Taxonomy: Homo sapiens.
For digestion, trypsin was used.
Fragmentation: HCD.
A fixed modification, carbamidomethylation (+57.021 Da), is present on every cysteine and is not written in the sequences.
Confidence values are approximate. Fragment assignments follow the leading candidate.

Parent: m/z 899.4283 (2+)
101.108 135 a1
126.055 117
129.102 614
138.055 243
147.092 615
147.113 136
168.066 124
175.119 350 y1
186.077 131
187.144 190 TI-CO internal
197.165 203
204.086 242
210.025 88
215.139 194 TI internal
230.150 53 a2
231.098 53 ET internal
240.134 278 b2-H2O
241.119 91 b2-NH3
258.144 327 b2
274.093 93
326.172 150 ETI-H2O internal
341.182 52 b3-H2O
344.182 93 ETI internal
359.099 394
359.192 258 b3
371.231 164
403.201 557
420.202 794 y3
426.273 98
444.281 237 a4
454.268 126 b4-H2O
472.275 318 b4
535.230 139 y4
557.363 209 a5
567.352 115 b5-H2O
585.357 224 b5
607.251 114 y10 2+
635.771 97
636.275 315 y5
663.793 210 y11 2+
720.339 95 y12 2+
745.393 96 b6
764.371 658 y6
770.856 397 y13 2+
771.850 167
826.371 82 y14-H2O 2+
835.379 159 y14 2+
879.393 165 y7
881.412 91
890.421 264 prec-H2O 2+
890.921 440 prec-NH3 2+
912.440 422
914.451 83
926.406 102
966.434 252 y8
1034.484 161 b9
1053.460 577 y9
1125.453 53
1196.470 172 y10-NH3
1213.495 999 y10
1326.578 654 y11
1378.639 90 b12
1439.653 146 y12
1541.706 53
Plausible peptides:
* KETILCSSDKTDMNR, probability 0.99
Modifications: only the fixed ones
Chemical formula: C71H124N22O28S2
Monoisotopic mass: 1796.8397 Da
Precursor error: +1.3 ppm
Intensity explained: 68%
Protein: Calsyntenin-1 (CLSTN1, O94985)
Observed mass: 1796.842 Da
Order taken from the database: M13-N14